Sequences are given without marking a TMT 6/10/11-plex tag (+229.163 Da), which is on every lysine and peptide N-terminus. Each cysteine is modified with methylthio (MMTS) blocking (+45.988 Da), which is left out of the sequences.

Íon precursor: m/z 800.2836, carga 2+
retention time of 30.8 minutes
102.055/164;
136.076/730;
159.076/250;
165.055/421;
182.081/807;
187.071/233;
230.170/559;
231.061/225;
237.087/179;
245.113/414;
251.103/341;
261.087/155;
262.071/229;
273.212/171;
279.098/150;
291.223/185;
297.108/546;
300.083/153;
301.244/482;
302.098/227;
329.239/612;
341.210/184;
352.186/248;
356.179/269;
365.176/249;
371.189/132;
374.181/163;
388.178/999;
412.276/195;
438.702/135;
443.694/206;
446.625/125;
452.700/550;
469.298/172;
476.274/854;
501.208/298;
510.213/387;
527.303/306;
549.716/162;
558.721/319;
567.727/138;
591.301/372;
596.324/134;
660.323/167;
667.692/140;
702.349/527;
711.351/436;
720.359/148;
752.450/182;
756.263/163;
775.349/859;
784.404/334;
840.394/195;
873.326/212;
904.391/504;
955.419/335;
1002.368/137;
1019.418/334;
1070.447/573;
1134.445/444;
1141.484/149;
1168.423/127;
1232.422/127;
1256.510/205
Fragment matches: y1 (182.081), y2 (297.108), b1 (329.239), b2 (476.274), b3 (591.301), b5 (873.326), b6 (1002.368), b8 (1232.422), y2-H2O (279.098), b2-CH4SO (412.276), b3-CH4SO (527.303), b4-H3PO4 (660.323), b5-H3PO4 (775.349), b6-H3PO4 (904.391), b7-H3PO4 (1019.418), b8-H3PO4 (1134.445), b8-CH4SO (1168.423), a1 (301.244), DDA internal (302.098), Imm-E (102.055), Imm-Y (136.076), tag ion (230.170)
Assignment: VM[Oxidation]DS[Phospho]DEDDADY, probability 0.99
Precursor error: -0.5 ppm
Bond coverage: 8 of 10
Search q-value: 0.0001
Protein's organism: Mus musculus
Neutral mass: 1598.553 Da
Residues whose order the peaks leave open: S4-D5

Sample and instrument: Biological source: Mus musculus. Sample details: strain: C57BL/6J; material: quadriceps muscle; extract: TiO2 phosphopeptide enrichment (acetyl-lysine flow-through); sex: male; mixed groups: young, aged, aged + Corylin, pooled reference. Peptides were generated by digestion with trypsin. The peptides were measured on Orbitrap Fusion Lumos.